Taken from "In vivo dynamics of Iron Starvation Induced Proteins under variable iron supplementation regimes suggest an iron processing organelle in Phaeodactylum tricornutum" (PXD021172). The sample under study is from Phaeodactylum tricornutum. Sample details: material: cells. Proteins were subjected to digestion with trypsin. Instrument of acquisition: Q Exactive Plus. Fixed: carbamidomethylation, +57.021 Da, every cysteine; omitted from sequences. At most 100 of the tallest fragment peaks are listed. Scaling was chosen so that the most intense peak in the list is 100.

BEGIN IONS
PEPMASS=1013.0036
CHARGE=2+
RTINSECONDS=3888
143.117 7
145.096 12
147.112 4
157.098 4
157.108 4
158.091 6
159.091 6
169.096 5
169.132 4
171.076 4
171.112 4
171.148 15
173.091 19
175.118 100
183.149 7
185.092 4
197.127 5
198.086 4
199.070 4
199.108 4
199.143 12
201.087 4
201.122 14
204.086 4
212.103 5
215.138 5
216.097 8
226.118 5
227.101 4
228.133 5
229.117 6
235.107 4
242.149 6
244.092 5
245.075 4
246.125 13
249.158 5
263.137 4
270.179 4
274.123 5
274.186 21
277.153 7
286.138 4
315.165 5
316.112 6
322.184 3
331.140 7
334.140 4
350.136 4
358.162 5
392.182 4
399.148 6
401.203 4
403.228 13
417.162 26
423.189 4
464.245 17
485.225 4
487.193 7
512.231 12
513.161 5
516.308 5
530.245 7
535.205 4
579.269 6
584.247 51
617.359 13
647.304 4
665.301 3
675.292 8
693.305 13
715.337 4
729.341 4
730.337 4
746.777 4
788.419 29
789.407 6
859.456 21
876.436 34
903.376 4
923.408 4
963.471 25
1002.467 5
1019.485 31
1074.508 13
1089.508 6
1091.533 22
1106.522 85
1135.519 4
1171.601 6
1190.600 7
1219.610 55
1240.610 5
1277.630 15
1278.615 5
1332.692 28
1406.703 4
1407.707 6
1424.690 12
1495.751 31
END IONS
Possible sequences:
1) TAEDLYLLSCAGNTIEVR 0.99
Modified residues: only the fixed ones
Chemical formula: C86H141N23O31S
Calculated mass: 2023.9885 Da
Precursor error: +2.1 ppm
Backbone bonds with an ion: 14 of 17
Protein's organism: Phaeodactylum tricornutum
Observed mass: 2023.993 Da
Stretches of unproven order: T1-A2, E3-D4, G12-N13
Fragment annotation:
145.096 a2
157.108 y1-18
158.091 y1-17
173.091 b2
175.118 y1
197.127 int(TI-18)
198.086 int(NT-18)
201.087 int(AE)
201.122 int(LS)
215.138 int(TI)
216.097 int(NT)
229.117 int(DL)
245.075 int(ED)
249.158 int(LY-28)
274.186 y2
277.153 int(LY)
316.112 int(AED)
358.162 int(EDL)
392.182 int(DLY)
399.148 b4-18
403.228 y3
417.162 b4
512.231 b5-18
516.308 y4
530.245 b5
617.359 y5
675.292 b6-18
693.305 b6
788.419 y7
859.456 y8
1002.467 y9-17
1019.485 y9
1089.508 y10-17
1106.522 y10
1219.610 y11
1332.692 y12
1495.751 y13